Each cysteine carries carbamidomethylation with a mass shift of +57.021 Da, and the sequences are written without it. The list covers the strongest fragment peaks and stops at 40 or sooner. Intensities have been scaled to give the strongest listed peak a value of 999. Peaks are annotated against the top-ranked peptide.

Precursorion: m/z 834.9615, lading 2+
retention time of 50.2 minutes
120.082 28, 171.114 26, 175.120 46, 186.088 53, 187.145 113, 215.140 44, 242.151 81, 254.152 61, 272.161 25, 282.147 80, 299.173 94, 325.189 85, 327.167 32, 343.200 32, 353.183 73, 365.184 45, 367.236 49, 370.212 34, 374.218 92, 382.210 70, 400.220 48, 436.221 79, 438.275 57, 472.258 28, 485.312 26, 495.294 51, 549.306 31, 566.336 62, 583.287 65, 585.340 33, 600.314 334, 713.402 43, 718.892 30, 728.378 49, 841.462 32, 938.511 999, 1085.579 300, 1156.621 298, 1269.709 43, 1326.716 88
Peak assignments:
mz,ion
175.120,y1
374.218,y3
600.314,y5
728.378,y6
841.462,y7
938.511,y8
1085.579,y9
1156.621,y10
1269.709,y11
1326.716,y12
215.140,b2
343.200,b3
400.220,b4
583.287,y5-NH3
718.892,y13-H2O++
325.189,b3-H2O
382.210,b4-H2O
495.294,b5-H2O
566.336,b6-H2O
713.402,b7-H2O
187.145,a2
171.114,internal GL
186.088,internal QG
242.151,internal LQ
299.173,internal LQG
370.212,internal QGLA
120.082,immonium F
Top candidate: TLQGLAFPLQPEAQR, 0.99
Modified residues: none
Bond coverage: 11 of 14
Protein: Twinfilin-2 (TWF2, Q6IBS0)
Position in protein: 174-188
Organism: Homo sapiens
Observed mass: 1667.908 Da
Residues whose order the peaks leave open: T1-L2, P11-E12, A13-Q14

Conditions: This sample is of Homo sapiens origin. Spectra were acquired by HCD fragmentation.